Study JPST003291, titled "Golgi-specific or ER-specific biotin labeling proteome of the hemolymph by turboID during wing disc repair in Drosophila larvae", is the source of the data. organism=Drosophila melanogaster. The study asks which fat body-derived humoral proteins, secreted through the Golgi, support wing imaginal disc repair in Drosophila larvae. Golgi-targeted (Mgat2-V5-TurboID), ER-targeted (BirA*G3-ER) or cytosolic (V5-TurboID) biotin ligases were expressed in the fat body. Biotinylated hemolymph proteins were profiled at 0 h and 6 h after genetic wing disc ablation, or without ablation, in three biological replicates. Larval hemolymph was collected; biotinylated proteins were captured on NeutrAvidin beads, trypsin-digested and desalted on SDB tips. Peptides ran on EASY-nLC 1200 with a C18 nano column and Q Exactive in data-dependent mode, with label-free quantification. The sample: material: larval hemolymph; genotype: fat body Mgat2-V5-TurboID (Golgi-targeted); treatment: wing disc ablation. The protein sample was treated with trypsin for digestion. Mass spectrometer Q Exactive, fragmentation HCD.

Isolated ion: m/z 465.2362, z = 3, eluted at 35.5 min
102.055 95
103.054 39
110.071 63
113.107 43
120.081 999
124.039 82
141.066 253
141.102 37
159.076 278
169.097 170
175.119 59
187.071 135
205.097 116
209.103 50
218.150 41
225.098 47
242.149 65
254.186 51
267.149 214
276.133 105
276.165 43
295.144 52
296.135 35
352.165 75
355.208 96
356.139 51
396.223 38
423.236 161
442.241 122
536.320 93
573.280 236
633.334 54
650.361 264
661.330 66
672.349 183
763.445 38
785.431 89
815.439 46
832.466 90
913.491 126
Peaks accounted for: 218.150 (y2), 355.208 (y3), 442.241 (y4), 573.280 (y5), 672.349 (y6), 785.431 (y7), 913.491 (y9), 187.071 (b2), 159.076 (a2), 205.097 (internal FG), 209.103 (internal HA), 225.098 (internal SH), 242.149 (internal GAL), 267.149 (internal FF-CO), 276.133 (internal FGA), 295.144 (internal FF), 296.135 (internal SHA), 352.165 (internal FFG), 356.139 (internal MSH), 102.055 (imm E), 110.071 (imm H), 120.081 (imm F)
Plausible peptides:
  GEFFGALVMSHAK: almost certain, 99%
Calculated mass: 1392.6860 Da; Precursor mass error: +0.5 ppm; Share of listed intensity explained: 67%; Backbone bonds with an ion: 8 of 12; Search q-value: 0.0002; Protein's organism: Drosophila melanogaster; Measured neutral mass: 1392.687 Da; Order not fixed by the main ion series: G1-E2, G5-A6, A12-K13